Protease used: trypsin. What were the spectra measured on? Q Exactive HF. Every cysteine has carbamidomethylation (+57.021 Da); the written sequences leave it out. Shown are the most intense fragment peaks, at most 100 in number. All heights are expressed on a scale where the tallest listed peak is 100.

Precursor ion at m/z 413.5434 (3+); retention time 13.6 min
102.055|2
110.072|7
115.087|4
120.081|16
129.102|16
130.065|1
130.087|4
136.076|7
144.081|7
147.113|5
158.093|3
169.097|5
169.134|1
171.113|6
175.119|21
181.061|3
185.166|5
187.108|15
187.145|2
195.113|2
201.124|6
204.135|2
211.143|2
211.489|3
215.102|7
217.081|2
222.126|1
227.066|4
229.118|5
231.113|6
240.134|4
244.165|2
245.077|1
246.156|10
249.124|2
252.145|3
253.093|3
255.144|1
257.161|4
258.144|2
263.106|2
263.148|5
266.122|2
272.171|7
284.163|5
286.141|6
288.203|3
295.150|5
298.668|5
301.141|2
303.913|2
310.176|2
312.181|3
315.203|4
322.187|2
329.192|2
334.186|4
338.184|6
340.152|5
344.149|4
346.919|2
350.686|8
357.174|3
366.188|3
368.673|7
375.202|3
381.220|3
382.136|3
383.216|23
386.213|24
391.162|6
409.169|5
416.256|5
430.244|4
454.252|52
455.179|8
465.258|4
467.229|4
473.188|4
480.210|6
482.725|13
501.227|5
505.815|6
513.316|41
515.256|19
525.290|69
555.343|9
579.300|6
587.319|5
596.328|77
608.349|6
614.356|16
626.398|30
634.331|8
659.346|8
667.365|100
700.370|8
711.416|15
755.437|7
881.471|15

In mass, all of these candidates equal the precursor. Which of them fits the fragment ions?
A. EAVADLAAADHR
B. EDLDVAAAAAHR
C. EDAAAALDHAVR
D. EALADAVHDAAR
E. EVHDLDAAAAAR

Option B: EDLDVAAAAAHR. Looking at matched b and y ions, we get 2 for A, 12 for B, 2 for C, 2 for D and 3 for E.

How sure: 99%
Labelled peaks: 667.365 is y7, 596.328 is y6, 525.290 is y5, 454.252 is y4, 383.216 is y3, 175.119 is y1, 187.108 is int DV-CO, 455.179 is b4-H2O, 215.102 is int DV, 110.072 is H immonium, 579.300 is y6-NH3, 171.113 is int VA, 286.141 is int DVA, 201.124 is int DL-CO, 340.152 is b3-H2O, 298.668 is y6(2+), 229.118 is int DL, 295.150 is y2-NH3, 263.148 is y5(2+), 334.186 is y7(2+), 473.188 is b4, 227.066 is b2-H2O, 158.093 is y1-NH3, 312.181 is y2, 366.188 is y3-NH3, 217.081 is a2, 102.055 is a1, 245.077 is b2